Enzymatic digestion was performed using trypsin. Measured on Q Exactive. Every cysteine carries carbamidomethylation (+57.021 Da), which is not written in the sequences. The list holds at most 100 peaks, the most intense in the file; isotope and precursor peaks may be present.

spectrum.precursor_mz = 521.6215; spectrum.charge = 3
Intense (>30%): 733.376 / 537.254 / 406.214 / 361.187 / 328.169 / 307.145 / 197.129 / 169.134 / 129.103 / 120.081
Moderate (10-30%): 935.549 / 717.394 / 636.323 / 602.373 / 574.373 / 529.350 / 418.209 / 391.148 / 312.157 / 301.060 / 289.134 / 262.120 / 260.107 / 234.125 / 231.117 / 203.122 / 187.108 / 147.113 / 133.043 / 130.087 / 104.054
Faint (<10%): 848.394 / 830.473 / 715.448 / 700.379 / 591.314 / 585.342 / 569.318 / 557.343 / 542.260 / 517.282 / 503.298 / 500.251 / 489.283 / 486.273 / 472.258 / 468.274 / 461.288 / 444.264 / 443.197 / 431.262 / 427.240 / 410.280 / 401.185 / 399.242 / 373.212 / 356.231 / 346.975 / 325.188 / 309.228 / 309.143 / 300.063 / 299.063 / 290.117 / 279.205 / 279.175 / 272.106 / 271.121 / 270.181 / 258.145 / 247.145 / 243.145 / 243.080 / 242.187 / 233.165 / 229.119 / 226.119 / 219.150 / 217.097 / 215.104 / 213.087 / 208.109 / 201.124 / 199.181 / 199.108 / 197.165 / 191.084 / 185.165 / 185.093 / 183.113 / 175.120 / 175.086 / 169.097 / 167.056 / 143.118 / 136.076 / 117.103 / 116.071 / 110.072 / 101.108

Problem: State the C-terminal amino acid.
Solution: Lysine (K).

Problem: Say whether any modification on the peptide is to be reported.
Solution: None to report.

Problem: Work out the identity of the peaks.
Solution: 307.145 y2, 537.254 y4, 733.376 y6, 129.103 y1-H2O, 120.081 imm. F, 406.214 y3, 328.169 internal PVM, 361.187 internal NFV, 574.373 a5, 636.323 y5, 133.043 imm. C(cam), 147.113 y1, 602.373 b5, 130.087 y1-NH3, 289.134 y2-H2O, 104.054 imm. M, 391.148 internal MVC, 312.157 internal DPV, 427.240 internal PVMV, 242.187 b2, 503.298 b4, 290.117 y2-NH3, 443.197 internal DPVM, 489.283 internal KNFV, 830.473 b7, 356.231 b3, 486.273 b4-NH3, 715.448 b6, 243.145 b4-H2O^2+, 848.394 y7, 585.342 b5-NH3, 101.108 imm. K

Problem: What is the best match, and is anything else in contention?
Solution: IKNFVLDPVMVCK
Match confidence: confident

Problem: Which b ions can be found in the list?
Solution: b2, b3, b4, b5, b6 and b7.

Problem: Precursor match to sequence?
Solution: A theoretical m/z of 521.6193 puts the error at +4.2 ppm.

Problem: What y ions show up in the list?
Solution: y1, y2, y3, y4, y5, y6 and y7.